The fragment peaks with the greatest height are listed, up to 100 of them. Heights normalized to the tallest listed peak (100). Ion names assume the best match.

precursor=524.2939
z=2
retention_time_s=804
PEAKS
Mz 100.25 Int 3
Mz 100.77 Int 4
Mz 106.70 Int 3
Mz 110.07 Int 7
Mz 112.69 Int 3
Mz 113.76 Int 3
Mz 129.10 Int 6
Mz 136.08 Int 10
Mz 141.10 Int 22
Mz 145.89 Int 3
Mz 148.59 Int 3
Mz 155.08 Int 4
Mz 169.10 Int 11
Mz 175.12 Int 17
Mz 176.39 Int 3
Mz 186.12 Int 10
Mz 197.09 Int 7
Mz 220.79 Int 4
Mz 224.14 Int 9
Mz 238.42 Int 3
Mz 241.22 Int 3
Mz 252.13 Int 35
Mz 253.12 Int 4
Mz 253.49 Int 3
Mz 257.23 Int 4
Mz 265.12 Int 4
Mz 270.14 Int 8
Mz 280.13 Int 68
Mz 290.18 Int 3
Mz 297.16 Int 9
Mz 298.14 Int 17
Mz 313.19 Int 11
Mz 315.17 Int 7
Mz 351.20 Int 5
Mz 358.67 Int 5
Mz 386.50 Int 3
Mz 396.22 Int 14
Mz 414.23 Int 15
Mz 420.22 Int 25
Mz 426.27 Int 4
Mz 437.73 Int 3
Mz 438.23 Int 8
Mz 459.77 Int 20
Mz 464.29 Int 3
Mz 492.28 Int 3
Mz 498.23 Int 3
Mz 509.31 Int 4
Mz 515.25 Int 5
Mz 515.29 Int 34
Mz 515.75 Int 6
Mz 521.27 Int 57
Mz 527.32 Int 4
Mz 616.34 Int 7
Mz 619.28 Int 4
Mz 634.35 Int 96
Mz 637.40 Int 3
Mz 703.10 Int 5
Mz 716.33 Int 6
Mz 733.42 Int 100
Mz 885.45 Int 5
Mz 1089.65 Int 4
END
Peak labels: 175.12 is y(1) +R | 521.27 is y(5) | 634.35 is y(6) +L | 733.42 is y(7) +V | 186.12 is b(2) +KG | 315.17 is b(3) +Q[Deamidated] | 414.23 is b(4) +V | 527.32 is b(5) +L | 252.13 is y(5)-H2O++ | 616.34 is y(6)-H2O | 169.10 is b(2)-NH3 | 297.16 is b(3)-H2O | 298.14 is b(3)-NH3 | 396.22 is b(4)-H2O | 509.31 is b(5)-H2O | 515.29 is prec-H2O++
Leading candidate: KGQ[Deamidated]VLSTSAR
Chance of being right: 95%
Modified residues: deamidation on Q3 | Molecular formula: C43H78N14O16 | Calculated mass: 1046.5720 Da | Precursor error: +1.2 ppm | Share of listed intensity explained: 57% | Backbone bonds with an ion: 5 of 9 | From protein: Titin (TTN, Q8WZ42) | Observed mass: 1046.573 Da | Stretches of unproven order: K1-G2, S6-A9

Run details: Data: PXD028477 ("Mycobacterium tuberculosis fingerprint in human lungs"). Species in the dataset: Homo sapiens and Mycobacterium tuberculosis H37Rv. Experimental condition: material: exhaled breath condensate; extract: total protein, trypsin digest. Proteolysis: trypsin. What were the spectra measured on? Q Exactive HF-X.